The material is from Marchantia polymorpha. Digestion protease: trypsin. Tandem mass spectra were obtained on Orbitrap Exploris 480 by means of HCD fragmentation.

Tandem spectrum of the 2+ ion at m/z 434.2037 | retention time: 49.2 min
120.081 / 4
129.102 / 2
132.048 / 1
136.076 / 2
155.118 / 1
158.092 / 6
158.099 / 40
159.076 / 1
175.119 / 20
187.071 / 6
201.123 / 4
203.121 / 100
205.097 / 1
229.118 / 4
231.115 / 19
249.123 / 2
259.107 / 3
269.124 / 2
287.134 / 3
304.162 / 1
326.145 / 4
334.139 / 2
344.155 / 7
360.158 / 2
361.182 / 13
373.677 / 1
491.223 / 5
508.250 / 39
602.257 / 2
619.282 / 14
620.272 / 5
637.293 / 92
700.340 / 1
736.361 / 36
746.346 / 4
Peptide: MVEFGER
Chance of being right: 0.99
Alternatives: -
Mods: none | Formula: C37H58N10O12S | Matched intensity: 85% | Bonds covered: 6 of 6 | Stretches of unproven order: none
Labelled peaks: 175.12 (y(1)), 304.16 (y(2)), 361.18 (y(3)), 508.25 (y(4)), 637.29 (y(5)), 736.36 (y(6)), 231.12 (b(2)), 360.16 (b(3)), 158.09 (y(1)-NH3), 287.13 (y(2)-NH3), 344.16 (y(3)-NH3), 491.22 (y(4)-NH3), 619.28 (y(5)-H2O), 620.27 (y(5)-NH3), 203.12 (a(2)), 159.08 (int GE-CO), 187.07 (int GE), 201.12 (int VE-CO), 205.10 (int FG), 229.12 (int VE), 334.14 (int EFG), 120.08 (immonium F)